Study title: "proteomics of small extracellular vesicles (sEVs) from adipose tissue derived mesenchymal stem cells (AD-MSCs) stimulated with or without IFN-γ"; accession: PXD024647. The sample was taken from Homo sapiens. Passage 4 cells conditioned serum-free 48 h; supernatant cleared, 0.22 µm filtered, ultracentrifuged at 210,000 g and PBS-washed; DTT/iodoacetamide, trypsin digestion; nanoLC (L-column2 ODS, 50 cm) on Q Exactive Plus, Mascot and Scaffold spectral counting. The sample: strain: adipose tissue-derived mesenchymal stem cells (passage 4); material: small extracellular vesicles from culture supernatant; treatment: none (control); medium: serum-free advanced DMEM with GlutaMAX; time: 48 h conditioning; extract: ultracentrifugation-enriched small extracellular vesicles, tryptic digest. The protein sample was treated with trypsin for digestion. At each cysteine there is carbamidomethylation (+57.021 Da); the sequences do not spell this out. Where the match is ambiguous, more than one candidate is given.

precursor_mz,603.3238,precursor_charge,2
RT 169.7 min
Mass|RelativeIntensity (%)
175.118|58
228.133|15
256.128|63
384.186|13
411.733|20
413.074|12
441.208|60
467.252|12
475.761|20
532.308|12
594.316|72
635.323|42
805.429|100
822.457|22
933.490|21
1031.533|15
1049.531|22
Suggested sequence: (fo)-NLQGISSFRR - fairly confident
PTMs: formylation on the N-terminus
Chemical formula: C51H84N18O16
Precursor error: +1.5 ppm
Bond coverage: 5 of 9
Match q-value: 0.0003
Source protein: Collagen alpha-2(VI) chain (COL6A2, P12110)
Species: Homo sapiens
Annotation: y1 +R (175.118); y7 (822.457); y7 2+ (411.733); y8 2+ +Q (475.761); y9 2+ +L (532.308); b2 +(fo)-NL (256.128); b3 +Q (384.186); b4 +G (441.208); b9 (1031.533); y5-NH3 (635.323); y7-NH3 (805.429); y8-NH3 (933.490); y8-NH3 2+ (467.252); a2 (228.133); parent-H2O 2+ (594.316)